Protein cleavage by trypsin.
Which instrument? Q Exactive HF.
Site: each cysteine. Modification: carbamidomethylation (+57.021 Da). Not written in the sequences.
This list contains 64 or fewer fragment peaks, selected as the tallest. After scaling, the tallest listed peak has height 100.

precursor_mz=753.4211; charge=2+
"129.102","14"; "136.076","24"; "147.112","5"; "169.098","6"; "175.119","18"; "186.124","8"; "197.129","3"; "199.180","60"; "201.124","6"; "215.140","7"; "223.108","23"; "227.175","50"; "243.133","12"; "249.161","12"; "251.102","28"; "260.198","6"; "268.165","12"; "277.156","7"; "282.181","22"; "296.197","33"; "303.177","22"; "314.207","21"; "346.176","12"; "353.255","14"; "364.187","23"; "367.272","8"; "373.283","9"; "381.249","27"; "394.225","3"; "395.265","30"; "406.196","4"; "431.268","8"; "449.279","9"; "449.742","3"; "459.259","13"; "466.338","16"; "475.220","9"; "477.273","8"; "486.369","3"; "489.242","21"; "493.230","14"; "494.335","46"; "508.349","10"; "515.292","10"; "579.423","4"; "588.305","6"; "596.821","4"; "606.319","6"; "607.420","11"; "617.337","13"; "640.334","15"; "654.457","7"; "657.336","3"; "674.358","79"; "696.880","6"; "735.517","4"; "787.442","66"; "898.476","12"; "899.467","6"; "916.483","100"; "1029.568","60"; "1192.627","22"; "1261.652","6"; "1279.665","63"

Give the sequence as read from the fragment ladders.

Precursor at m/z 753.4211 and 2+, hence neutral mass 1504.828 Da.

y ladder as read from the C-terminus, with water plus a proton (19.018) as the base:
y1 175.119: +156.101 = R
y? 303.177: +128.058 = a gap that fits Q, or A + G (order open)
y? 489.242: +186.065 = a gap that fits W, or A + D, or E + G (order open)
y? 617.337: +128.095 = K
y? 674.358: +57.021 = G
y? 787.442: +113.084 = L/I
y? 916.483: +129.041 = E
y? 1029.568: +113.085 = L/I
y? 1192.627: +163.059 = Y
y? 1279.665: +87.038 = S
From the last y ion up to MH+: 226.17 = maybe L/I + L/I

b-ion series, N-terminus onward, starting at 1.007 (a proton):
b2 227.175: +226.168 = maybe L/I + L/I
b3 314.207: +87.032 = S
b4 477.273: +163.066 = Y

Together the steps give [gap 226.168]SYLELGK[gap 186.065][gap 128.058]R, with each open stretch written as its mass. Each L may be isoleucine.

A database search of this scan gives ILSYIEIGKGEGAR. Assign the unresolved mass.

226.168 = IL (calculated 226.168)
186.065 = GE (calculated 186.064)
128.058 = GA (calculated 128.059)
The whole peptide comes to 1504.825 Da, against 1504.828 measured.

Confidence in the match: very high, 99%
Fragment annotation: 916.48 [y9+]; 674.36 [y7+]; 787.44 [y8+]; 1279.67 [y12+]; 199.18 [a2+]; 1029.57 [y10+]; 227.18 [b2+]; 296.20 [b3-H2O+]; 251.10 [int(SY)]; 136.08 [imm(Y)]; 364.19 [int(LSY)]; 223.11 [int(SY-CO)]; 1192.63 [y11+]; 303.18 [y3+]; 314.21 [b3+]; 489.24 [y5+]; 175.12 [y1+]; 640.33 [y12++]; 493.23 [int(SYIE)]; 617.34 [y6+]; 459.26 [b4-H2O+]; 243.13 [int(IE)]; 346.18 [int(LSY-H2O)]; 898.48 [y9-H2O+]; 249.16 [int(YI-CO)]; 515.29 [y10++]; 449.28 [a4+]; 477.27 [b4+]; 186.12 [int(GK)]; 277.16 [int(YI)]; 215.14 [int(IE-CO)]; 588.31 [y11-NH3++]; 696.88 [y13++]; 201.12 [int(LS)]; 1261.65 [y12-H2O+]; 406.20 [int(YIE)]; 596.82 [y11++]; 449.74 [y9-H2O++]; 394.23 [y8++]; 657.34 [y7-NH3+]